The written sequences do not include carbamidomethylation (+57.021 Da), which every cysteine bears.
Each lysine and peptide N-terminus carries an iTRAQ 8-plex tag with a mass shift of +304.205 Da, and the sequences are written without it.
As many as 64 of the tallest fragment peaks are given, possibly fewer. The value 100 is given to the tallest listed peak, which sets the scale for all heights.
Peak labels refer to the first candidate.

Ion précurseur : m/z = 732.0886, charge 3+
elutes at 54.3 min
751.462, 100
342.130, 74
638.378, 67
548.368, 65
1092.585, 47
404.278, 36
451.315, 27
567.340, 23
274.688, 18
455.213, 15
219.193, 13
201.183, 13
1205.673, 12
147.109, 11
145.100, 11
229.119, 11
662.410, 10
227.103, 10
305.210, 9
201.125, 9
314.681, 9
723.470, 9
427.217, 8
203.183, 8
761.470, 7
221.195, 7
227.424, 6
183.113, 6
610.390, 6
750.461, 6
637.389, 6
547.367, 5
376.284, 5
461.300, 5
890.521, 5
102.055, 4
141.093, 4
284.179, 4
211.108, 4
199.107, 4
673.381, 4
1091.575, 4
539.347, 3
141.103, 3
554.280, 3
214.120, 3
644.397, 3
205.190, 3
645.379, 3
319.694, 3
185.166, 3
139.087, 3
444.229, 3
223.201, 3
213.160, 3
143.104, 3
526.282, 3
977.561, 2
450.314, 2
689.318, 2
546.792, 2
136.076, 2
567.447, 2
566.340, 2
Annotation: 451.315: y1 | 548.368: y2 | 274.688: y2++ | 662.410: y3 | 761.470: y4 | 890.521: y5 | 404.278: b1 | 567.340: b2 | 638.378: b3 | 751.462: b4 | 977.561: b6 | 1092.585: b7 | 1205.673: b8 | 644.397: y3-H2O | 645.379: y3-NH3 | 376.284: a1 | 539.347: a2 | 610.390: a3 | 723.470: a4 | 185.166: int(LV-CO) | 199.107: int(PE-CO) | 213.160: int(LV) | 227.103: int(PE) | 229.119: int(DL) | 342.130: int(PED) | 455.213: int(LPED) | 554.280: int(PEDLV) | 102.055: imm. E | 136.076: imm. Y | 305.210: intact tag
Assignment: VYALPEDLVEVNPK (99%)
PTMs: only the fixed ones; Monoisotopic mass: 2193.2506 Da; Mass error: -3.0 ppm; Explained intensity: 76%; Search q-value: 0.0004; Measured neutral mass: 2193.244 Da; Order not shown by the fragments: P5-E6

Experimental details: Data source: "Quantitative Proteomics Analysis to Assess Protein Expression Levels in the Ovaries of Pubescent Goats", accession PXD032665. Sample origin: Capra hircus. The sample: strain: Anhui white goat; material: ovary; itraq mix: prepubertal and pubertal ovaries. Protease used: trypsin. Analysis was carried out on Q Exactive HF.